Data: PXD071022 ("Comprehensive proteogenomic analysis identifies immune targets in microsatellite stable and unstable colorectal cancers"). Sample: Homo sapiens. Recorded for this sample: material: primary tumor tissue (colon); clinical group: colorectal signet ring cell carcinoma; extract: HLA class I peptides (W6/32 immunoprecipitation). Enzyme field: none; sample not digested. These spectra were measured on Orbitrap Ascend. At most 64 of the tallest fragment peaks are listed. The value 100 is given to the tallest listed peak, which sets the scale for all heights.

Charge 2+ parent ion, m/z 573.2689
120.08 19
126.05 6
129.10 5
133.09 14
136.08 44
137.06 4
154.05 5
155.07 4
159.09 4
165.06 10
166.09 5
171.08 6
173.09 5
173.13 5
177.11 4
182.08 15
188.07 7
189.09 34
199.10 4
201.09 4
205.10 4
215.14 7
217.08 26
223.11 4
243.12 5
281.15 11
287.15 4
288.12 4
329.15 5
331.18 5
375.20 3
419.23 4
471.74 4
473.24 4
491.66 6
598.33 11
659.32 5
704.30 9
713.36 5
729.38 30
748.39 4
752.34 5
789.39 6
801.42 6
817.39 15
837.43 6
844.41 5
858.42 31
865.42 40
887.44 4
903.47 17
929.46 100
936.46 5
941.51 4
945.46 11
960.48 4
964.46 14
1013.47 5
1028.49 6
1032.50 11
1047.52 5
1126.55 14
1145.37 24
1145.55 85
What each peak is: 182.08 (y1), 329.15 (y2), 598.33 (y4), 729.38 (y5), 858.42 (y6), 929.46 (y7), 217.08 (b2), 288.12 (b3), 704.30 (b6), 817.39 (b7), 964.46 (b8), 189.09 (a2), 789.39 (a7), 936.46 (a8), 173.09 (internal-EA-CO), 201.09 (internal-EA), 120.08 (Imm-F), 136.08 (Imm-Y)
Peptide matches:
- SEAEMRLFY (high, 99%)
Bond coverage: 7 of 8 | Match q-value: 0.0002 | From protein: Probable ATP-dependent RNA helicase DHX37 (DHX37, Q8IY37) | Taxon: Homo sapiens | Neutral mass: 1144.523 Da